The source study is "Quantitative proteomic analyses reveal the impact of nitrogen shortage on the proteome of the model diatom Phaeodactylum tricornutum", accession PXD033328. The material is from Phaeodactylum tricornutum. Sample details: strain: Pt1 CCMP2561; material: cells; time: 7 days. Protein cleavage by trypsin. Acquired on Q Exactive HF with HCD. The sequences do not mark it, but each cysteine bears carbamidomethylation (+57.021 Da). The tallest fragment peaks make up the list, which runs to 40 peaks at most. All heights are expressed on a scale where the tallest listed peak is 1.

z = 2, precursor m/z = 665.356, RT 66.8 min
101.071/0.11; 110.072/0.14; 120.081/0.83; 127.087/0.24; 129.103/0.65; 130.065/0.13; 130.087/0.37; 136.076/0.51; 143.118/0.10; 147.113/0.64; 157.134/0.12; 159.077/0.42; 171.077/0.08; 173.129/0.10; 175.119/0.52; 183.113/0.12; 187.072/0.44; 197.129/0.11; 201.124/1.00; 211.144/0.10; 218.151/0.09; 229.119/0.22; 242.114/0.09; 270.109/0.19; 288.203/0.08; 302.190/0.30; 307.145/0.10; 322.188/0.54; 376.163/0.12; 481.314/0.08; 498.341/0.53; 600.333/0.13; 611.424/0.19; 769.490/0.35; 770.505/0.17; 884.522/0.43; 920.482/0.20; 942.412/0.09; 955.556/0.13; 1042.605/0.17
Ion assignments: y1 = 175.119 | y2 = 288.203 | y4 = 498.341 | y5 = 611.424 | y7 = 769.490 | y8 = 884.522 | y9 = 955.556 | b2 = 187.072 | y4-NH3 = 481.314 | b3-H2O = 270.109 | a2 = 159.077
Likeliest peptide: DATSADSAIPLLR
Estimated probability: 99%
Chemical formula: C56H96N16O21 | Calculated monoisotopic mass: 1328.6936 Da | Order not fixed by the main ion series: D1-A2, T3-S4, S7-A8, P10-L11